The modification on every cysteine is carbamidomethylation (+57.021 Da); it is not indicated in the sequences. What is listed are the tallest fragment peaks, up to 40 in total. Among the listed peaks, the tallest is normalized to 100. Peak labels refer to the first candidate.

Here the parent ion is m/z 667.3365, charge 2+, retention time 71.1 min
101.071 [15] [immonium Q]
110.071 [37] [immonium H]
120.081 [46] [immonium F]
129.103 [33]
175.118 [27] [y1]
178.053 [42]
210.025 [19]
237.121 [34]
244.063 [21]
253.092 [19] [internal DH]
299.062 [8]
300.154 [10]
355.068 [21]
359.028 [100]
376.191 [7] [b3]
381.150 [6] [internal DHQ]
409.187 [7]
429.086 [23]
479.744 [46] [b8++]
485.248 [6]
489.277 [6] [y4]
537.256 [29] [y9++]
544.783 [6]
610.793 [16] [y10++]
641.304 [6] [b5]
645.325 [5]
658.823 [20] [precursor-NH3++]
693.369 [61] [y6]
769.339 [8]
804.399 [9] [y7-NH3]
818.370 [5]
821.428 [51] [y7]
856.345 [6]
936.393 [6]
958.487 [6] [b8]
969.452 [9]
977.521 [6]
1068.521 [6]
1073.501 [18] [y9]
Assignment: LFDHQGFLNSR, high
Chemical formula: C60H88N18O17; Calculated mass: 1332.6575 Da; Precursor mass error: +0.7 ppm; Share of listed intensity explained: 53%; Cleavages seen: 8 of 10; From protein: 26S proteasome non-ATPase regulatory subunit 3 (rpn-3, Q04908); Protein positions: 192-202; Species: Caenorhabditis elegans

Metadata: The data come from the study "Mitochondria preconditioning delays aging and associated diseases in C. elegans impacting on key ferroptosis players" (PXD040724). Material from Caenorhabditis elegans was analysed. Sample conditions: material: whole worms; extract: tryptic digest of worm lysate. Proteolytic enzyme: trypsin. The peptides were measured on Q Exactive.